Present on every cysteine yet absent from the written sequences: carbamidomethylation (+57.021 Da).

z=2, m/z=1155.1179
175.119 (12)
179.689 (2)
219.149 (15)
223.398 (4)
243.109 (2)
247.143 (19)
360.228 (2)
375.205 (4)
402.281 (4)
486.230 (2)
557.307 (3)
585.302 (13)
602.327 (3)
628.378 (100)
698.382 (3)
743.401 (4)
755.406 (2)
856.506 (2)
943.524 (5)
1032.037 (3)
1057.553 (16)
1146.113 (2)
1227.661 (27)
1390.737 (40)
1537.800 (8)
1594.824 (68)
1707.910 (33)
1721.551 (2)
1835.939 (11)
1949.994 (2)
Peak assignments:
  175.119 y1 +R
  402.281 y3 +KV
  628.378 y5 +PE
  743.401 y6 +D
  943.524 y8 +SL
  1057.553 y9 +N
  1227.661 y11 +AV
  1390.737 y12 +Y
  1537.800 y13 +F
  1594.824 y14 +G
  1707.910 y15 +L
  1835.939 y17 +GA
  1949.994 y18 +N
  1032.037 y19^2 +L
  247.143 b2 +VF
  360.228 b3 +L
  602.327 b6 +NGA
  585.302 b6-NH3
  698.382 b7-NH3
  755.406 b8-NH3
  219.149 a2
  1146.113 precursor-H2O^2
  243.109 internal-NGA
Best candidate: VFLNGALGFYAVNSLDPEKVR, probability 0.99
PTMs: none | Formula: C107H165N27O30 | Theoretical neutral mass: 2308.2216 Da | Precursor error: -0.1 ppm | Matched intensity: 95% | Backbone bonds with an ion: 14 of 20 | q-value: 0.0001 | Source protein: Putative TldD/pmbA family protein (NVIE_011710, A0A060HFP3) | Order not shown by the fragments: V1-F2, G5-A6, A11-V12, S14-L15, P17-E18, K19-V20

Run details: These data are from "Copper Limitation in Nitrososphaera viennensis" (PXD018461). Material from Nitrososphaera viennensis EN76 was analysed. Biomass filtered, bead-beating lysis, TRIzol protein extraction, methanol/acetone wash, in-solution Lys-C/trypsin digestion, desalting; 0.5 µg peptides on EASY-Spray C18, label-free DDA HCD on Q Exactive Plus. Experimental condition: strain: EN76; material: cells; treatment: copper limitation (TETA chelator); time: 13 days; extract: TRIzol protein extract. The protease used was trypsin. Acquisition was done on Q Exactive Plus. Fragments with a clear isotope pattern were recalculated as singly charged ions.